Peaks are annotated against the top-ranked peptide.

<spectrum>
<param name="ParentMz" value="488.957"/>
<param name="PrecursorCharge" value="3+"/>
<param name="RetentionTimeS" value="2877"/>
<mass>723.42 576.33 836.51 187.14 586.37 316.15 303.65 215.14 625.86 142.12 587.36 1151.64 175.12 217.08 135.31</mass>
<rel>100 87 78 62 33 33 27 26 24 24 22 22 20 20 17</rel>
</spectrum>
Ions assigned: 175.12 -> y1 +R | 586.37 -> y5 | 723.42 -> y6 +H | 836.51 -> y7 +L | 1151.64 -> y10 +SEV | 576.33 -> y10++ | 625.86 -> y11++ +V | 215.14 -> b2 +LT | 187.14 -> a2 | 217.08 -> internal SE | 316.15 -> internal VSE
Candidate: LTVSEVLHQAVLR, probability 99%
Modified residues: none
Chemical formula: C65H113N19O19
Calculated monoisotopic mass: 1463.8460 Da
Bonds covered: 6 of 12
Protein match: Serine protease inhibitor serpin-like protein (RAM_33850, A0A9R0P2U0)
Protein's organism: Amycolatopsis mediterranei

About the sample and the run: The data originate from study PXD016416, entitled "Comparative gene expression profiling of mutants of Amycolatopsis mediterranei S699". Organism: Amycolatopsis mediterranei S699. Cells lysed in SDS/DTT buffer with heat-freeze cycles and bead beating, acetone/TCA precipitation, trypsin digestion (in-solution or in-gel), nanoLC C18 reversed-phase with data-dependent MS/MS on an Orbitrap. The digest was prepared with trypsin. Acquisition was done on Q Exactive.